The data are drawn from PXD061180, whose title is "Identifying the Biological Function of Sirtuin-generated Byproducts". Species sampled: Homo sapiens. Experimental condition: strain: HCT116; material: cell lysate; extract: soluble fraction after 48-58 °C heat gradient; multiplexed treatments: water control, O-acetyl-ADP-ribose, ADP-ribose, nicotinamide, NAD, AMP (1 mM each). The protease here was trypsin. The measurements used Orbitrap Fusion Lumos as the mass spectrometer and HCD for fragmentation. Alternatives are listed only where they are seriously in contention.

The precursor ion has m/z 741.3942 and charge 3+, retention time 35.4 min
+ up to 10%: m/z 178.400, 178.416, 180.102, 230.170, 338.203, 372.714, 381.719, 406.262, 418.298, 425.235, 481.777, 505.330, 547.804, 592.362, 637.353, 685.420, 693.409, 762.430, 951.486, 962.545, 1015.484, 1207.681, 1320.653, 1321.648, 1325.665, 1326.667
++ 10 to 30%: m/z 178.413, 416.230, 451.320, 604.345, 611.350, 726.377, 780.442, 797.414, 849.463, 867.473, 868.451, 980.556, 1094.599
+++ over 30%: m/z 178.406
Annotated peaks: [(451.320, "y1"), (611.350, "y2"), (726.377, "y3"), (797.414, "y4"), (868.451, "y5"), (1015.484, "y6"), (406.262, "b1"), (505.330, "b2"), (592.362, "b3"), (693.409, "b4"), (780.442, "b5"), (867.473, "b6"), (980.556, "b7"), (1094.599, "b8"), (1207.681, "b9"), (951.486, "y6-CH4SO"), (762.430, "b5-H2O"), (849.463, "b6-H2O"), (962.545, "b7-H2O")]
Sequence: (tmtpro)-TVSTSSLNLM(ox)AADC(cam)K(tmtpro)
Certainty: 99%
Mods: a TMTpro tag on the N-terminus, oxidation on M10, carbamidomethylation on C14 and a TMTpro tag on K15; Molecular formula: C80[13C]14H162N20[15N]4O32S2; Share of listed intensity explained: 52%; Backbone bonds with an ion: 14 of 14; Taxon: Homo sapiens; Cleavage: one end was not made by the enzyme